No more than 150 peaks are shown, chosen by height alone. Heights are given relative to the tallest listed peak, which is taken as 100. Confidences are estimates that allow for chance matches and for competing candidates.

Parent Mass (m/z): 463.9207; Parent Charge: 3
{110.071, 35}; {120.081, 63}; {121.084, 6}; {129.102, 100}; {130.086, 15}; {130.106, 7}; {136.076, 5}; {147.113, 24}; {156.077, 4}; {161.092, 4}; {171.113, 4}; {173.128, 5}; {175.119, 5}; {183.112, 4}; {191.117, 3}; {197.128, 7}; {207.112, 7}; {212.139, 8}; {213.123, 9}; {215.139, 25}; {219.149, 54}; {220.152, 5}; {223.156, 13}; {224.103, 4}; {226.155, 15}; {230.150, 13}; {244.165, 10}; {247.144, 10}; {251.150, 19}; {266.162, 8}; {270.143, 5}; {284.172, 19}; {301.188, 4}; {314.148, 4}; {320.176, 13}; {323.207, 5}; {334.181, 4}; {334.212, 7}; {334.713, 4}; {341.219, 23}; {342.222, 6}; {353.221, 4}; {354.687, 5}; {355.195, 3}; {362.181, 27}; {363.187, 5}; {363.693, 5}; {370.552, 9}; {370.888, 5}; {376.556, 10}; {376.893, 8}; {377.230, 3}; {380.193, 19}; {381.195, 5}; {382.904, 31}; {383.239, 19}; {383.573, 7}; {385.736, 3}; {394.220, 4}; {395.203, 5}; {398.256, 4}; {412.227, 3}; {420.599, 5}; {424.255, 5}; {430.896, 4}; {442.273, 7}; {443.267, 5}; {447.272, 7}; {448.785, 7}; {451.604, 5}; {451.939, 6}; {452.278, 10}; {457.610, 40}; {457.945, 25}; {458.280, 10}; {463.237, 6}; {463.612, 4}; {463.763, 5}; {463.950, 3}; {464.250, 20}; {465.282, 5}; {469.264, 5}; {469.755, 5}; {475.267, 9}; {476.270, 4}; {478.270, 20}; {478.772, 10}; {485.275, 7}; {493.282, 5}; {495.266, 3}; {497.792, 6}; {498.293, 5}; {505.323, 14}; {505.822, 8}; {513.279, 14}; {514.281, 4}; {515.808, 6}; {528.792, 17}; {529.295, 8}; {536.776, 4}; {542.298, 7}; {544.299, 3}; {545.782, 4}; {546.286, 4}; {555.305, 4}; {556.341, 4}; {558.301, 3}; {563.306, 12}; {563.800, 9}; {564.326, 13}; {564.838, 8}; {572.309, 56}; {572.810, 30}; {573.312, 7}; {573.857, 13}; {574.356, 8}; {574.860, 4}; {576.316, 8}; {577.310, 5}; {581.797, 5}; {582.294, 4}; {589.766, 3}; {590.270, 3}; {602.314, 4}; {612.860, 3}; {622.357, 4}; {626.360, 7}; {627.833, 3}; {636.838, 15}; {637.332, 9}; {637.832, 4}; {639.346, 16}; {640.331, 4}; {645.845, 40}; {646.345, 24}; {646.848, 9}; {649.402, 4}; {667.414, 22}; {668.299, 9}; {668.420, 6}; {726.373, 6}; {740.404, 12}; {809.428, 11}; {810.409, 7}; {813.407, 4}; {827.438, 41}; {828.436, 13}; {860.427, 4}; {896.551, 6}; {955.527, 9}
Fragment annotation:
| m/z | ion |
|---|---|
| 147.113 | y1 +K |
| 284.172 | y2 +H |
| 412.227 | y3 +Q |
| 513.279 | y4 +T |
| 626.360 | y5 +L |
| 740.404 | y6 +N |
| 827.438 | y7 +S |
| 955.527 | y8 +K |
| 478.270 | y8++ |
| 528.792 | y9++ +T |
| 572.309 | y10++ +S |
| 645.845 | y11++ +F |
| 430.896 | y11+++ |
| 247.144 | b2 +VF |
| 129.102 | y1-H2O |
| 130.086 | y1-NH3 |
| 266.162 | y2-H2O |
| 394.220 | y3-H2O |
| 395.203 | y3-NH3 |
| 495.266 | y4-H2O |
| 809.428 | y7-H2O |
| 810.409 | y7-NH3 |
| 469.264 | y8-H2O++ |
| 469.755 | y8-NH3++ |
| 563.306 | y10-H2O++ |
| 563.800 | y10-NH3++ |
| 636.838 | y11-H2O++ |
| 546.286 | b5-NH3 |
| 219.149 | a2 |
| 197.128 | int. LT-H2O |
| 212.139 | int. TK-H2O |
| 215.139 | int. LT |
| 230.150 | int. TK |
| 464.250 | int. FSTK |
| 110.071 | Imm-H |
| 120.081 | Imm-F |
| 121.084 | Imm-F 13C |
| 130.106 | y1-H2O 13C |
| 220.152 | a2 13C |
| 478.772 | y8++ 13C |
| 514.281 | y4 13C |
| 529.295 | y9++ 13C |
| 572.810 | y10++ 13C |
| 573.312 | y10++ 13C2 |
| 646.345 | y11++ 13C |
| 646.848 | y11++ 13C2 |
| 828.436 | y7 13C |
Candidate peptides:
1) VFSTKSNLTQHK, 0.99
Formula: C61H100N18O19
Calculated monoisotopic mass: 1388.7412 Da
Precursor error: -0.7 ppm
Matched intensity: 51%
Backbone bonds with an ion: 11 of 11
Measured neutral mass: 1388.740 Da
Stretches of unproven order: none
Apparently also in the isolation window: ELHITKPKTPPK, 3+, precursor 463.61. Ions: y2 244.165, y3 341.219, b3 380.193, y6 667.414, y8 896.551

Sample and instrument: Sample details: run type: standard. The data were collected using HCD fragmentation. Source: synthetic peptides.